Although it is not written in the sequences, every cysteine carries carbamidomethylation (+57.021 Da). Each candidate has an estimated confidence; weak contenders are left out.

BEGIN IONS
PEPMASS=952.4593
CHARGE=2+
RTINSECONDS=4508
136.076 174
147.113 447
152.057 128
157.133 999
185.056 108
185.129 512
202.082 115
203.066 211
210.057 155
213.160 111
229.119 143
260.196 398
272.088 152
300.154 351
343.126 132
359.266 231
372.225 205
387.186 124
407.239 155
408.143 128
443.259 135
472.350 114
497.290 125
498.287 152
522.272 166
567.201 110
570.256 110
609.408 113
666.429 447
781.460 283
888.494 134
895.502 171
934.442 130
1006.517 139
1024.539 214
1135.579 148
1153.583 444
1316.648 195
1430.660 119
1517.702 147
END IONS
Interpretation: AIDSSNYEENN[+0.9840]GHLVIK (0.99)
Mods: deamidation on N11
Bond coverage: 14 of 16
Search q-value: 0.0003
Taxon: Caenorhabditis elegans
Stretches of unproven order: A1-I2, S5-N6
Marked peaks: 136.076 [immonium Y] | 147.113 [y1] | 157.133 [a2] | 185.056 [internal DS-H2O] | 185.129 [b2] | 202.082 [internal SN] | 203.066 [internal DS] | 213.160 [internal LV] | 229.119 [internal ID] | 260.196 [y2] | 300.154 [b3] | 359.266 [y3] | 387.186 [b4] | 407.239 [internal GHLV] | 472.350 [y4] | 570.256 [b6-H2O] | 609.408 [y5] | 666.429 [y6] | 781.460 [y7] | 895.502 [y8] | 1024.539 [y9] | 1135.579 [y10-H2O] | 1153.583 [y10] | 1316.648 [y11]

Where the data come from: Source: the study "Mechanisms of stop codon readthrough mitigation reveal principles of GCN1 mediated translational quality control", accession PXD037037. The study covers Caenorhabditis elegans and Homo sapiens. Proteins were proteolysed with trypsin. MS2 spectra: HCD, acquired on Q Exactive HF.